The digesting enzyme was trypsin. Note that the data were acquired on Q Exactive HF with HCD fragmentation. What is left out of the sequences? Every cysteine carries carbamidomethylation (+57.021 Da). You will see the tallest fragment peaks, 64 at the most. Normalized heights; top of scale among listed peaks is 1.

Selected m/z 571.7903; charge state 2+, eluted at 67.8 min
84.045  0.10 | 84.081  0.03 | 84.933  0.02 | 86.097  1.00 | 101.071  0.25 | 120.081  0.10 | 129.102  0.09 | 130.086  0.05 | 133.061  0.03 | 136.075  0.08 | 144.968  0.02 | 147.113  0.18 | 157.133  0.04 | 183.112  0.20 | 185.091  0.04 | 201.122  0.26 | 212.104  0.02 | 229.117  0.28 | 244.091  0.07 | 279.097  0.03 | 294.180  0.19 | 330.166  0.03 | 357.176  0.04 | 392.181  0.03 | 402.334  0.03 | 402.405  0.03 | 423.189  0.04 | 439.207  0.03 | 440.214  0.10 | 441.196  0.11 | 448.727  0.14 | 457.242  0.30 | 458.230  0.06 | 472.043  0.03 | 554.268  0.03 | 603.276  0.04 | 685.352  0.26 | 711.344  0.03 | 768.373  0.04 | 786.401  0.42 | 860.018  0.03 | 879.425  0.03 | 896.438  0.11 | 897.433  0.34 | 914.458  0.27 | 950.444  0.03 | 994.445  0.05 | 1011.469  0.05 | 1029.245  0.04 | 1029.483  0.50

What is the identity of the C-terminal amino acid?
Lysine (K)

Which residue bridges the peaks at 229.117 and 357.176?
Gap of 128.059 observed, consistent with residue mass 128.059 for glutamine (Q).

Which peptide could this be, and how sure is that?
LDQTLDYFK 0.99

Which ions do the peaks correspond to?
84.045 -> Q-17 immonium, 84.081 -> K-17 immonium, 86.097 -> L/I immonium, 101.071 -> Q immonium, 120.081 -> F immonium, 129.102 -> y1-18, 130.086 -> y1-17, 136.075 -> Y immonium, 147.113 -> y1, 201.122 -> a2, 229.117 -> b2, 244.091 -> DQ internal, 279.097 -> DY internal, 294.180 -> y2, 330.166 -> TLD internal, 357.176 -> b3, 392.181 -> LDY internal, 440.214 -> b4-18, 441.196 -> b4-17, 448.727 -> y7-18^2, 457.242 -> y3, 685.352 -> y5, 786.401 -> y6, 897.433 -> y7-17, 914.458 -> y7, 1011.469 -> y8-18, 1029.483 -> y8

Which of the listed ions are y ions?
y1, y2, y3, y5, y6, y7 and y8.